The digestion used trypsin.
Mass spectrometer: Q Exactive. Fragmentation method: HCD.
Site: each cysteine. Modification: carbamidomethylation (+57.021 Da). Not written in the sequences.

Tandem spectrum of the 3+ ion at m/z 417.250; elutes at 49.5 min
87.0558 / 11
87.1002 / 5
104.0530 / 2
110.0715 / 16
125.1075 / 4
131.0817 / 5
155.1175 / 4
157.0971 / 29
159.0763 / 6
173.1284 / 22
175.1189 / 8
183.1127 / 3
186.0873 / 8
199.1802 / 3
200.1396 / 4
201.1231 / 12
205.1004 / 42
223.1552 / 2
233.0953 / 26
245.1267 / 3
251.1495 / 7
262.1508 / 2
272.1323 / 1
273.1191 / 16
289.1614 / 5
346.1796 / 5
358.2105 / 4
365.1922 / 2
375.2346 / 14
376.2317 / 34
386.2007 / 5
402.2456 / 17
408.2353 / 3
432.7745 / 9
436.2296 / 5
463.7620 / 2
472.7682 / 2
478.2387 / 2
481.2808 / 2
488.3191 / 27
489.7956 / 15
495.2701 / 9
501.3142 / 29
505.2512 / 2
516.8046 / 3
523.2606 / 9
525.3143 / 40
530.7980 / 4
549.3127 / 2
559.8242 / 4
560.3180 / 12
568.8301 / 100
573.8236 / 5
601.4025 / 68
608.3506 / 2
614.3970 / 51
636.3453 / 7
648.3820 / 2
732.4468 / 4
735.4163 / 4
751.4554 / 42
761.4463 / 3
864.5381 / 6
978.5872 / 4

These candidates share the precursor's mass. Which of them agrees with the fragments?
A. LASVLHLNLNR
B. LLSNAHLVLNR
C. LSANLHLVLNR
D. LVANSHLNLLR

Choice C (LSANLHLVLNR). How many b and y ions does each candidate match? 6 for A, 9 for B, 16 for C and 3 for D.

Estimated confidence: 0.99
Marked peaks:
568.8301,y10++
614.3970,y5
751.4554,y6
525.3143,y9++
376.2317,y6++
501.3142,y4
173.1284,a2
402.2456,y3
110.0715,imm(H)
273.1191,int(SAN)
489.7956,y8++
201.1231,b2
560.3180,y10-NH3++
87.0558,imm(N)
432.7745,y7++
175.1189,y1
186.0873,int(AN)
636.3453,b6
251.1495,int(LH)
864.5381,y7
159.0763,int(SA)
289.1614,y2
436.2296,int(ANLH)
131.0817,int(SA-CO)
386.2007,b4
559.8242,y10-H2O++
358.2105,a4
978.5872,y8
516.8046,y9-NH3++
183.1127,b2-H2O
481.2808,b5-H2O
608.3506,a6
223.1552,int(LH-CO)
365.1922,int(NLH)
272.1323,y2-NH3